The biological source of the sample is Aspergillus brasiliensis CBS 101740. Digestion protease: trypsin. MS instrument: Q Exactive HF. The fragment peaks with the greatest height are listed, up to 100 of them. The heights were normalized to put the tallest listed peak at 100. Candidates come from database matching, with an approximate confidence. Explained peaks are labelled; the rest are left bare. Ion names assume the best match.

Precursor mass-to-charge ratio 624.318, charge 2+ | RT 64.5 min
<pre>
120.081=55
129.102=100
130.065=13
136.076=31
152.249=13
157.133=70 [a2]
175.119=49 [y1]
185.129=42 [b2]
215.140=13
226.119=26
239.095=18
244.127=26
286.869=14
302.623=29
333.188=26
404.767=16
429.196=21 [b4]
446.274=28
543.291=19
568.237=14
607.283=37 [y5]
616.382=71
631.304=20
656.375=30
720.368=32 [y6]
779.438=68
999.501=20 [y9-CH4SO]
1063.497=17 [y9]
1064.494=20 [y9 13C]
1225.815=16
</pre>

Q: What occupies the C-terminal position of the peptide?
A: R, arginine.

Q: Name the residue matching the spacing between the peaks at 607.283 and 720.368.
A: A residue mass of 113.084, that of leucine or isoleucine (L/I), matches the observed gap of 113.085.

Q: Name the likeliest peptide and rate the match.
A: AIEDVLGM[Oxidation]IDR
Conf.: firm, 99%